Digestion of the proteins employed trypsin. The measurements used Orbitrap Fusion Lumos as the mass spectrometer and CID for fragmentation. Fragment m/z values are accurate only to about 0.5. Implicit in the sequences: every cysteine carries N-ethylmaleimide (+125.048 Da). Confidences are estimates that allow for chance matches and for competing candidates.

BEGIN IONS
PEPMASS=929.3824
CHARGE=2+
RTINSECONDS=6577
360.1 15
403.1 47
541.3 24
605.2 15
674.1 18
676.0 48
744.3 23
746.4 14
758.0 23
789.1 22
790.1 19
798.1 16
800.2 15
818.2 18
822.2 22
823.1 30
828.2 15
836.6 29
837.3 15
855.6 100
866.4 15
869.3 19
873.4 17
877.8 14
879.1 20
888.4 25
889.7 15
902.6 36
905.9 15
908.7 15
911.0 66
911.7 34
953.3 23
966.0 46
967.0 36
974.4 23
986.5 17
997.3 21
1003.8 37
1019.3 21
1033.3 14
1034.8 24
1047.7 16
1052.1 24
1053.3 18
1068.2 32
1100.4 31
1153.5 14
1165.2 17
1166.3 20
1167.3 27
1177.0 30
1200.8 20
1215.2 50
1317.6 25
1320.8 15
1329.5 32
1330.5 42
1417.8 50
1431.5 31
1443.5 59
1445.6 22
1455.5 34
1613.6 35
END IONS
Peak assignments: {"403.1": "y2 +CR", "605.2": "y4 +SD", "676.0": "y5 +A", "1100.4": "y8 +YNF", "1215.2": "y9 +D", "1443.5": "y10 +C", "1613.6": "y12 +GL", "855.6": "y13++ +P", "1455.5": "b12"}
Assignment: FPGLCDYNFASDCR 99%
Mass error: +0.2 ppm
Explained intensity: 24%
Backbone bonds with an ion: 8 of 13
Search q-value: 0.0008
Species: Mus musculus
Measured neutral mass: 1856.750 Da